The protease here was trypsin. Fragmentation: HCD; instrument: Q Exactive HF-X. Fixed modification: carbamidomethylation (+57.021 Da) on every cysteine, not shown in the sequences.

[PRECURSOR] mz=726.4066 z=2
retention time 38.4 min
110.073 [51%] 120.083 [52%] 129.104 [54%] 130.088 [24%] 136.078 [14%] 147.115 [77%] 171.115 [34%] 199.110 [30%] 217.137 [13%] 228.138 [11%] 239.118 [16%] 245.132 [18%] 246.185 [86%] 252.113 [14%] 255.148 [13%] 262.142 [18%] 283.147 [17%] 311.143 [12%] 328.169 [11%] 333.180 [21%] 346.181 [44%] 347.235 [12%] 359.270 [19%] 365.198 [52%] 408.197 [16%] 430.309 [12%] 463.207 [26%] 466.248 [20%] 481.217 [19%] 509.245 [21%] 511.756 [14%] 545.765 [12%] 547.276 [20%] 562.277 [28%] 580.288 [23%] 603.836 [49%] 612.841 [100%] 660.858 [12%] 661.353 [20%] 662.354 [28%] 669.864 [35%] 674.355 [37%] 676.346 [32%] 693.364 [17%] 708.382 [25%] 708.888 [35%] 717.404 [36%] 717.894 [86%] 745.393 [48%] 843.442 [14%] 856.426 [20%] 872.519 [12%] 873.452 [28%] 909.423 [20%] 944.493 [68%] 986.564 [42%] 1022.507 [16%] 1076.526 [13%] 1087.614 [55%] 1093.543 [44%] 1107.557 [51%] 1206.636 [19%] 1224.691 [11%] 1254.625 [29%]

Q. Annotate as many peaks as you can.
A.
mz,ion
147.115,y1 +K
246.185,y2 +V
359.270,y3 +I
430.309,y4 +A
872.519,y8
986.564,y9 +N
1087.614,y10 +T
612.841,y11^2 +H
669.864,y12^2 +N
228.138,b2 +IN
365.198,b3 +H
466.248,b4 +T
580.288,b5 +N
909.423,b8 +AEE
1022.507,b9 +L
511.756,b9^2
1093.543,b10 +A
547.276,b10^2
1206.636,b11 +I
129.104,y1-H2O
130.088,y1-NH3
603.836,y11-H2O^2
660.858,y12-H2O^2
661.353,y12-NH3^2
562.277,b5-H2O
1076.526,b10-NH3
717.404,precursor-H2O^2
717.894,precursor-NH3^2
239.118,int HT
252.113,int NH
110.073,Imm-H

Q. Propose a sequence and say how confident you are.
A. INHTNAEELAIVK [almost certain]
Likely also present: TPFYAQAGGQVADK [z=2] - b2 199.110, y2 262.142, y3 333.180, b3 346.181, b4 509.245, y7 674.355, y8 745.393, y9 873.452, y10 944.493, y11 1107.557, y12 1254.625